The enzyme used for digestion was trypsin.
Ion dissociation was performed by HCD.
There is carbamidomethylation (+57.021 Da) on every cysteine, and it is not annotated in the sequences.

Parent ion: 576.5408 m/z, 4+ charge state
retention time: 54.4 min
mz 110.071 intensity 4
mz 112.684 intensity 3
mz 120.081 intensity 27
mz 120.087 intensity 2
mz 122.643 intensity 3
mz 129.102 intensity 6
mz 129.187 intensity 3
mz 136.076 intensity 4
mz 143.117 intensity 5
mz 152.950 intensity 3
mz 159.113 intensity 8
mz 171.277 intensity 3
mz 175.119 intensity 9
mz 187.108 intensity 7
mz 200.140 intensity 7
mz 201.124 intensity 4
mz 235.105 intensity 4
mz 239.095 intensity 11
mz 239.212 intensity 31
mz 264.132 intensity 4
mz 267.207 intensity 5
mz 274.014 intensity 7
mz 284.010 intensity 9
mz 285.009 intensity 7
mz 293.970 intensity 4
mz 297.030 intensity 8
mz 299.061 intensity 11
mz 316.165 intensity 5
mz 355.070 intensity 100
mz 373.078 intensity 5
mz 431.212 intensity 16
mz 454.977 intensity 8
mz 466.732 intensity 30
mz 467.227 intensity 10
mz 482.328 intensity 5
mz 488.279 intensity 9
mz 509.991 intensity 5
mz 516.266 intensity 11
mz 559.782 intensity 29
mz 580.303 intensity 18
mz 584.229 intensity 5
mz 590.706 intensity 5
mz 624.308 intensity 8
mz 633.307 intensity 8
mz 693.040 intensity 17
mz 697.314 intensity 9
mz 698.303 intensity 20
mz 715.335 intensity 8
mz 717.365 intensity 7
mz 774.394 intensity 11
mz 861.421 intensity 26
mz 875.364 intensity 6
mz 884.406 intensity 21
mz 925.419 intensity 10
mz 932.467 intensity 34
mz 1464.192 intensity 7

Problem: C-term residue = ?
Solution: That is arginine (R).

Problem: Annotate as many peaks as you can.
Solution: 175.119 = y1 +R; 467.227 = y3 +YE; 580.303 = y4 +L; 717.365 = y5 +H; 774.394 = y6 +G; 861.421 = y7 +S; 431.212 = y7 2+; 932.467 = y8 +A; 466.732 = y8 2+; 516.266 = y9 2+ +V; 559.782 = y10 2+ +S; 633.307 = y11 2+ +F; 693.040 = y18 3+; 698.303 = b6; 925.419 = b8 +IN; 624.308 = y11-H2O 2+; 159.113 = int SV-CO; 187.108 = int SV; 235.105 = int FS; 110.071 = H immonium; 120.081 = F immonium; 136.076 = Y immonium

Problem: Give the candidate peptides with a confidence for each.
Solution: [Gln->pyro-Glu]-QDKDDIINIFSVASGHLYER 99%

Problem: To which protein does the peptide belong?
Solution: UDP-glucose:glycoprotein glucosyltransferase 1 (UGGT1, Q9NYU2), residues 1250 to 1269.

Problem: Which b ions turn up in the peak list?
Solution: b6 and b8.

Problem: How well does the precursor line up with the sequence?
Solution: From the calculated m/z, 576.5380, an error of +4.8 ppm follows.

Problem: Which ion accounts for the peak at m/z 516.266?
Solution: m/z 516.266 is labelled y9 2+, which refers to the last 9 residues (VASGHLYER), charge 2+.